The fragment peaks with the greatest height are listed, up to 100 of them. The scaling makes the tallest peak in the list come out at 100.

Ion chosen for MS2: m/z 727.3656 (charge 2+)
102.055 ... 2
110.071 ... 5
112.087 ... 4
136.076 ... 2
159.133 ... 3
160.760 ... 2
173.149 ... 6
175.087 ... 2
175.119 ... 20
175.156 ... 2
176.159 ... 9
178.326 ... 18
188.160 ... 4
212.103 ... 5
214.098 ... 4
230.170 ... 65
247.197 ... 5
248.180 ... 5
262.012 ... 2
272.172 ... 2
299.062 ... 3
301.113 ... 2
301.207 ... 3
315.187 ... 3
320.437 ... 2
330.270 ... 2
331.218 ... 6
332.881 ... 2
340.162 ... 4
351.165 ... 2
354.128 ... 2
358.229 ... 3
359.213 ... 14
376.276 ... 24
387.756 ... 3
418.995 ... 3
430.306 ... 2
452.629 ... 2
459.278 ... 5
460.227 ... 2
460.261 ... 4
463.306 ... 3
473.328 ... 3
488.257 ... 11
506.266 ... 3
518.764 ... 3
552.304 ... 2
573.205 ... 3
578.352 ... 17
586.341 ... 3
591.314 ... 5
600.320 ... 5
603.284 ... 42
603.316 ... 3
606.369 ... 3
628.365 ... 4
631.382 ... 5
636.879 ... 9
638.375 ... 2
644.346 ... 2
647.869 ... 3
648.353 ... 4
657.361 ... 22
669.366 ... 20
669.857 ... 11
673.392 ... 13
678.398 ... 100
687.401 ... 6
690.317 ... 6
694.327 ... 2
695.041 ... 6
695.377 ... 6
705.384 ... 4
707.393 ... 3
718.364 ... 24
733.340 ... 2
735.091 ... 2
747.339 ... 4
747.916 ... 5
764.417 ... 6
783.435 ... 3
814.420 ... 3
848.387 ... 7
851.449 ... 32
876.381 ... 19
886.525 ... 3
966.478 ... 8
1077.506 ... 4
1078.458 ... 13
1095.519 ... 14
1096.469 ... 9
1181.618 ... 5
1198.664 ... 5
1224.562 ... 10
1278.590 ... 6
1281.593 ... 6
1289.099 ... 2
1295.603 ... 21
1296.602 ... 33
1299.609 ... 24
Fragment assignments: 376.276 y1, 578.352 y2, 707.393 y3, 764.417 y4, 851.449 y5, 966.478 y6, 1095.519 y7, 359.213 b1, 488.257 b2, 603.284 b3, 690.317 b4, 747.339 b5, 876.381 b6, 1078.458 b7, 1077.506 y7-H2O, 331.218 a1, 460.261 a2, 848.387 a6, 718.364 precursor-H2O²⁺, 102.055 imm(E), 230.170 tag ion
Interpretation: [TMT6plex]-EEDSGEW[Oxidation]K[TMT6plex]
Confidence: 90%
Monoisotopic mass: 1452.7138 Da
Mass error: +1.9 ppm
Matched intensity: 37%
Cleavages seen: 7 of 7
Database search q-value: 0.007
Protein match: Myomesin 2 (Myom2, Q14BI5)
Precursor neutral mass: 1452.717 Da
Order taken from the database: none

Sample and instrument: The specimen is from Mus musculus. Experimental condition: strain: C57BL/6J; material: quadriceps muscle; extract: TiO2 phosphopeptide enrichment (acetyl-lysine flow-through); sex: male; mixed groups: young, aged, aged + Corylin, pooled reference. The protease here was trypsin. Measurements were performed with Orbitrap Fusion Lumos as the instrument.